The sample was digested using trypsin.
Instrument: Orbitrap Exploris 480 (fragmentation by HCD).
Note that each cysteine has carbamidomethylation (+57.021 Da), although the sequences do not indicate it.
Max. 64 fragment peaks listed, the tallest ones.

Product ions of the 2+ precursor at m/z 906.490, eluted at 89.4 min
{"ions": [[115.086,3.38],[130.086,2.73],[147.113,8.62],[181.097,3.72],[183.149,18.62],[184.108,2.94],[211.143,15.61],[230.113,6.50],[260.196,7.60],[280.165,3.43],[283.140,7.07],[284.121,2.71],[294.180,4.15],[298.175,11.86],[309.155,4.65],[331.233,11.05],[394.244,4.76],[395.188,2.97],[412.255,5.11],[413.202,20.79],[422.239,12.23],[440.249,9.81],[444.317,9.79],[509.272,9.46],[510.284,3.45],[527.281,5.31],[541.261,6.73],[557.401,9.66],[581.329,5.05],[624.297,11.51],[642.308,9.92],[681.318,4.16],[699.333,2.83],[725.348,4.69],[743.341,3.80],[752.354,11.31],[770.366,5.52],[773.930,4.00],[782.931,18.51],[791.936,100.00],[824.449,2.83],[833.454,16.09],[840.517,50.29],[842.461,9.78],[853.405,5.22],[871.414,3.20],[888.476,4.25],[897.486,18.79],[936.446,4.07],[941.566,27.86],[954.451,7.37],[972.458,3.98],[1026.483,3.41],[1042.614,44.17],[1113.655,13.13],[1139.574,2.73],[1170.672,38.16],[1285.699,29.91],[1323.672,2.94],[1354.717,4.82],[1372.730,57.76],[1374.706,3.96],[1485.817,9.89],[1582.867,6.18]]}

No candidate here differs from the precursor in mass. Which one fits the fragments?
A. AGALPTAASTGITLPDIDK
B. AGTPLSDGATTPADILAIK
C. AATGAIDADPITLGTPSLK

Answer: B, AGTPLSDGATTPADILAIK. Match counts for b and y ions: 2 for A, 24 for B and 2 for C.

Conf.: 99%
Peak annotations: 147.113 y1, 260.196 y2, 331.233 y3, 444.317 y4, 557.401 y5, 840.517 y8, 941.566 y9, 1042.614 y10, 1113.655 y11, 1170.672 y12, 1285.699 y13, 1372.730 y14, 1485.817 y15, 1582.867 y16, 791.936 y16²⁺, 842.461 y17²⁺, 230.113 b3, 440.249 b5, 527.281 b6, 642.308 b7, 699.333 b8, 770.366 b9, 871.414 b10, 972.458 b11, 130.086 y1-NH3, 1354.717 y14-H2O, 782.931 y16-H2O²⁺, 833.454 y17-H2O²⁺, 309.155 b4-H2O, 422.239 b5-H2O, 509.272 b6-H2O, 624.297 b7-H2O, 681.318 b8-H2O, 752.354 b9-H2O, 853.405 b10-H2O, 954.451 b11-H2O, 412.255 a5, 897.486 precursor-H2O²⁺, 183.149 internal-PL-CO, 211.143 internal-PL, 280.165 internal-PLS-H2O, 284.121 internal-PAD, 298.175 internal-PLS, 413.202 internal-PLSD, 541.261 internal-PLSDGA, 581.329 internal-PADILA